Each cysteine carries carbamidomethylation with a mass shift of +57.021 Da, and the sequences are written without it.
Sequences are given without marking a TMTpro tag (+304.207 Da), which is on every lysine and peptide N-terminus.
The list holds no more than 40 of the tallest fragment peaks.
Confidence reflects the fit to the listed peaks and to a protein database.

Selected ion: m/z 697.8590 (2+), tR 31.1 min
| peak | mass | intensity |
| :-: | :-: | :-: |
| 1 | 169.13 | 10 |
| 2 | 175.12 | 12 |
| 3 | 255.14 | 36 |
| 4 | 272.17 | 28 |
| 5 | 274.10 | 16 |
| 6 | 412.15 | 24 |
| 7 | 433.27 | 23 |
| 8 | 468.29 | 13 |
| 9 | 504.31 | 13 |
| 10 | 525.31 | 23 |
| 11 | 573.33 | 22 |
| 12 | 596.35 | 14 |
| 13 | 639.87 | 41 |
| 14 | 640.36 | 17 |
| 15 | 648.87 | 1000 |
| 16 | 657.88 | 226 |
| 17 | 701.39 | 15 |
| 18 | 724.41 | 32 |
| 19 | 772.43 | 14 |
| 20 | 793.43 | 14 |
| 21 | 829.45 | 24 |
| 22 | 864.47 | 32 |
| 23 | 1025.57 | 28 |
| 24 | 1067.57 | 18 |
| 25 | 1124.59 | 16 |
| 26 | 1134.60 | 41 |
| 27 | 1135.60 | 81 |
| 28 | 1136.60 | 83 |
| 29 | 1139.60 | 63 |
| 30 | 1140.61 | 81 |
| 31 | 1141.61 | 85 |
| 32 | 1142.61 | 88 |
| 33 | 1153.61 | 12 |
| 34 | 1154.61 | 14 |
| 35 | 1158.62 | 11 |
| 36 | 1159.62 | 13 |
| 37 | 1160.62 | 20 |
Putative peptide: QAS(+79.97)QAGPVPR
Confidence: 99%
Close rivals: nothing close
Mods: phosphorylation on S3 | Precursor error: -0.4 ppm | Intensity explained: 58% | Bonds covered: 8 of 9 | Protein: Synapsin-1 (SYN1, P17600) | Species: Homo sapiens | Observed mass: 1393.703 Da | Order taken from the database: P7-V8
Fragment ions: 175.12 = y1; 255.14 = y2-NH3; 272.17 = y2; 433.27 = b1; 468.29 = y4; 504.31 = b2; 525.31 = y5; 573.33 = b3-H3PO4; 596.35 = y6; 648.87 = prec-H3PO4²⁺; 701.39 = b4-H3PO4; 724.41 = y7; 772.43 = b5-H3PO4; 793.43 = y8-H3PO4; 829.45 = b6-H3PO4; 864.47 = y9-H3PO4; 1025.57 = b8-H3PO4

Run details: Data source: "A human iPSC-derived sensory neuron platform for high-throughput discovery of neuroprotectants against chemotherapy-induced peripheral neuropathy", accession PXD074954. Taxon: Homo sapiens. Sample conditions: run type: fraction series; extract: Fe-NTA phosphopeptide enrichment; fraction: 9. Digestion enzyme: trypsin. Spectra were acquired by HCD fragmentation; the instrument was Orbitrap Ascend.